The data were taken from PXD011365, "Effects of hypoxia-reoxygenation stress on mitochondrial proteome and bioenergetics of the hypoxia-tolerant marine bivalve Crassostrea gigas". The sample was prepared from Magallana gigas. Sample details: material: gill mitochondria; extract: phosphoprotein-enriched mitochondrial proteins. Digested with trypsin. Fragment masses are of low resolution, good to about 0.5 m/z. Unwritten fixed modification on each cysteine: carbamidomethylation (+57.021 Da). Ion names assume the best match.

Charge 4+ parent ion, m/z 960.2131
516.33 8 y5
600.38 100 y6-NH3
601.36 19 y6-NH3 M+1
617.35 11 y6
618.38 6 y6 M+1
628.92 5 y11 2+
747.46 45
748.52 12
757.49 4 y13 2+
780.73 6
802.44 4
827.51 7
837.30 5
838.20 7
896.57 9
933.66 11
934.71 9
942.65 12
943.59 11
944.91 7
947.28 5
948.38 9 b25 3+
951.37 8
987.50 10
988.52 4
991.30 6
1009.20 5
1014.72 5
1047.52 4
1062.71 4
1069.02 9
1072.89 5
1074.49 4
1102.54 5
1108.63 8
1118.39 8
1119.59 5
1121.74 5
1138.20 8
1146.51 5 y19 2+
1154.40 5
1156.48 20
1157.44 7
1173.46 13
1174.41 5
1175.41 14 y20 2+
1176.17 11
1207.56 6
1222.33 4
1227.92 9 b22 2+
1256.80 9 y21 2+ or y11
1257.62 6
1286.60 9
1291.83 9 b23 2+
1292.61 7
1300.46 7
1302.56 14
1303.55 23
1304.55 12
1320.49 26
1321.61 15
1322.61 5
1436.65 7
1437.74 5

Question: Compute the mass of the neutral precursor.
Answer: 3836.823 Da; that is (m/z − 1.00728) times 4.

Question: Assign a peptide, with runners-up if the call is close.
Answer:
1. ELARPGEITGNTSYGFEFQQVEKPYESYTGANVR, confident

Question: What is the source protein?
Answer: Vacuolar protein sorting-associated protein 26B (A0A8W8NGI4), residues 92 to 125; it is shared, with other genes numbering 3.

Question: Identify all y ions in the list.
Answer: y5, y6, y11, y13, y19 and y20.